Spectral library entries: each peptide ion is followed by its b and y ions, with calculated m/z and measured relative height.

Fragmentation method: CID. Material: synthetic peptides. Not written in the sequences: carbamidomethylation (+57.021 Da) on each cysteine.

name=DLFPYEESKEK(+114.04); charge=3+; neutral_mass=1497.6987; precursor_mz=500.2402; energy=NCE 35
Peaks
229.118[17] = b(2)
261.156[3] = y(1)
376.187[8] = b(3)
390.198[2] = y(2)
432.209[1] = y(6) 2+
473.239[4] = b(4)
513.741[2] = y(7) 2+
518.293[1] = y(3)
555.261[1] = b(9) 2+
562.267[75] = y(8) 2+
605.325[2] = y(4)
619.782[7] = b(10) 2+
635.801[100] = y(9) 2+
636.303[71] = b(5)
692.343[4] = y(10) 2+
734.368[1] = y(5)
863.411[1] = y(6)
//

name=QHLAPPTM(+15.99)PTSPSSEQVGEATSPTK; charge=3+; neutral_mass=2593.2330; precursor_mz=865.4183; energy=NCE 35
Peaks
248.160[1] = y(2)
266.125[2] = b(2)
345.213[9] = y(3)
379.209[3] = b(3)
432.245[26] = y(4)
446.721[5] = b(8) 2+
450.246[12] = b(4)
495.247[1] = b(9) 2+
509.264[1] = y(10) 2+
533.293[7] = y(5)
545.771[7] = b(10) 2+
547.299[2] = b(5)
589.287[14] = b(11) 2+
604.330[17] = y(6)
617.302[3] = y(12) 2+
637.814[2] = b(12) 2+
660.818[2] = y(13) 2+
681.330[3] = b(13) 2+
709.344[46] = y(14) 2+
724.846[6] = b(14) 2+
733.373[8] = y(7)
745.399[5] = b(7)
752.860[11] = y(15) 2+
789.367[12] = b(15) 2+
790.394[59] = y(8)
803.384[3] = y(16) 2+
851.910[75] = y(17) 2+
853.396[63] = b(16) 2+
889.463[23] = y(9)
892.435[37] = b(8)
902.930[51] = b(17) 2+
925.428[7] = y(18) 2+
931.441[9] = b(18) 2+
975.952[2] = y(19) 2+
995.962[15] = b(19) 2+
1017.521[13] = y(10)
1024.478[5] = y(20) 2+
1031.481[8] = b(20) 2+
1073.004[100] = y(21) 2+
1082.005[20] = b(21) 2+
1090.535[5] = b(10)
1108.523[10] = y(22) 2+
1125.521[11] = b(22) 2+
1146.564[7] = y(11)
1165.065[5] = y(23) 2+
1177.567[13] = b(11)
1224.571[4] = b(24) 2+
1233.596[8] = y(12)
1274.620[1] = b(12)
1320.628[2] = y(13)
1417.681[34] = y(14)
1504.713[12] = y(15)
1702.813[5] = y(17)
//

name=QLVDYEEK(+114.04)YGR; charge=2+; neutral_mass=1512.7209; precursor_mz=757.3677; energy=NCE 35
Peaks
232.140[2] = y(2)
341.218[2] = b(3)
395.204[7] = y(3)
529.749[5] = y(7) 2+
587.262[5] = y(8) 2+
636.796[3] = y(9) 2+
637.342[6] = y(4)
670.312[1] = b(10) 2+
693.338[2] = y(10) 2+
748.351[100] = b(6)
766.384[5] = y(5)
877.394[2] = b(7)
895.427[7] = y(6)
1058.490[5] = y(7)
1119.532[1] = b(8)
1173.517[6] = y(8)
1272.585[3] = y(9)
//